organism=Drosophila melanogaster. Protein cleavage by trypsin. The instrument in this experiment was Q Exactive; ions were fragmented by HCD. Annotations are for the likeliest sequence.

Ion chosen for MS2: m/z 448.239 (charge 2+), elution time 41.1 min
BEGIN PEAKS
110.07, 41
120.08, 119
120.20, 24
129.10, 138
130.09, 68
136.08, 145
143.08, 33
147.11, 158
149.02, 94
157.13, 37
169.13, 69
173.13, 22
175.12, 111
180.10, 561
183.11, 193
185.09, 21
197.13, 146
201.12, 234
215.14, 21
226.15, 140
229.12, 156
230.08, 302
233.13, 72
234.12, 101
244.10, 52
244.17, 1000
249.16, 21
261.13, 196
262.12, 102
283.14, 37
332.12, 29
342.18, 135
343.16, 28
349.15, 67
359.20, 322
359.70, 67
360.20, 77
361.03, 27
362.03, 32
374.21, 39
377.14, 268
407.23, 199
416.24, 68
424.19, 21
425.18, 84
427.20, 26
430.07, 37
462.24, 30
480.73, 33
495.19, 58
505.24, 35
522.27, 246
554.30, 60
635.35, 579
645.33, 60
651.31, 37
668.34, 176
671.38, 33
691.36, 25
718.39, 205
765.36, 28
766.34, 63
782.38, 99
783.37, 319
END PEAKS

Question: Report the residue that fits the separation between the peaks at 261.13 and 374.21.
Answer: Difference 113.08, in line with leucine or isoleucine (L/I) (residue mass 113.08).

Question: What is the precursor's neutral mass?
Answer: It is 894.463 Da, since (m/z − 1.00728) × 2 gives that value.

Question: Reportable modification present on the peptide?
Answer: Yes. The peptide carries the following: oxidation on M2.

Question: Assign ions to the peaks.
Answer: 175.12 y(1) +R, 359.20 y(3) +PS, 522.27 y(4) +Y, 635.35 y(5) +L, 782.38 y(6) +M[Oxidation], 261.13 b(2) +IM[Oxidation], 374.21 b(3) +L, 342.18 y(3)-NH3, 505.24 y(4)-NH3, 718.39 y(6)-CH4SO, 765.36 y(6)-NH3, 197.13 b(2)-CH4SO, 233.13 a(2), 416.24 parent-CH4SO++, 424.19 int M[Oxidation]LY, 136.08 imm. Y

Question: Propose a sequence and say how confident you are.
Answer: IM[Oxidation]LYPSR 0.99

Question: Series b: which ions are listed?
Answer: b2 and b3.

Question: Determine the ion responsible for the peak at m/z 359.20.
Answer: Ion: y(3). m/z: 359.20. Corresponds to the last 3 residues (PSR), charge 1+.

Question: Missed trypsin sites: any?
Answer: Missed cleavages: none.

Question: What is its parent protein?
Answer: Large ribosomal subunit protein eL33 (RpL35A, Q9VNB9), residues 150 to 156.